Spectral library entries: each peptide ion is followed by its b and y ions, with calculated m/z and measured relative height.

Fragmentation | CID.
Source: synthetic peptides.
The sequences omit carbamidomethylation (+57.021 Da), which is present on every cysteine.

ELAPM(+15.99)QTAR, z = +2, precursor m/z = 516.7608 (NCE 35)
{175.119, 1.4%} <y1>
{238.135, 0.1%} <y4 2+>
{243.134, 4.0%} <b2>
{246.156, 2.3%} <y2>
{311.652, 0.3%} <y5 2+>
{314.171, 4.0%} <b3>
{347.204, 3.6%} <y3>
{360.179, 100.0%} <y6 2+>
{395.697, 20.7%} <y7 2+>
{411.224, 0.1%} <b4>
{452.239, 0.2%} <y8 2+>
{475.262, 4.7%} <y4>
{558.259, 0.2%} <b5>
{622.298, 1.4%} <y5>
{686.318, 0.3%} <b6>
{719.350, 26.4%} <y6>
{787.365, 0.1%} <b7>
{790.388, 8.6%} <y7>
{858.403, 0.2%} <b8>
{903.472, 0.1%} <y8>

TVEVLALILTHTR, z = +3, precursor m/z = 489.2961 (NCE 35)
{138.587, 0.1%} <y2 2+>
{175.119, 0.2%} <y1>
{201.123, 7.4%} <b2>
{207.116, 0.1%} <y3 2+>
{257.640, 0.1%} <y4 2+>
{276.167, 0.2%} <y2>
{314.182, 0.4%} <y5 2+>
{330.166, 1.2%} <b3>
{370.724, 0.6%} <y6 2+>
{413.226, 0.5%} <y3>
{427.266, 0.7%} <y7 2+>
{429.234, 0.8%} <b4>
{462.785, 2.0%} <y8 2+>
{514.273, 0.8%} <y4>
{519.327, 3.5%} <y9 2+>
{542.318, 0.3%} <b5>
{568.861, 7.2%} <y10 2+>
{613.356, 0.2%} <b6>
{627.357, 0.7%} <y5>
{633.382, 100.0%} <y11 2+>
{646.385, 0.1%} <b12 2+>
{682.917, 1.9%} <y12 2+>
{726.440, 0.2%} <b7>
{740.441, 0.3%} <y6>
{839.524, 0.2%} <b8>
{853.525, 0.2%} <y7>
{924.562, 0.1%} <y8>
{952.608, 0.1%} <b9>
{1037.647, 0.1%} <y9>
{1053.655, 0.1%} <b10>
{1136.715, 0.1%} <y10>

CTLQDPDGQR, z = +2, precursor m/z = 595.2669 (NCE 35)
{175.119, 1.7%} <y1>
{262.086, 17.6%} <b2>
{303.178, 1.3%} <y2>
{344.156, 0.5%} <y6 2+>
{360.199, 17.1%} <y3>
{375.170, 20.2%} <b3>
{408.186, 2.7%} <y7 2+>
{464.728, 8.0%} <y8 2+>
{475.226, 4.5%} <y4>
{503.228, 25.8%} <b4>
{515.252, 1.1%} <y9 2+>
{572.279, 100.0%} <y5>
{618.255, 49.8%} <b5>
{687.306, 72.8%} <y6>
{715.308, 0.6%} <b6>
{815.364, 48.9%} <y7>
{830.335, 8.0%} <b7>
{887.356, 1.6%} <b8>
{928.448, 36.4%} <y8>
{1015.415, 6.2%} <b9>
{1029.496, 1.1%} <y9>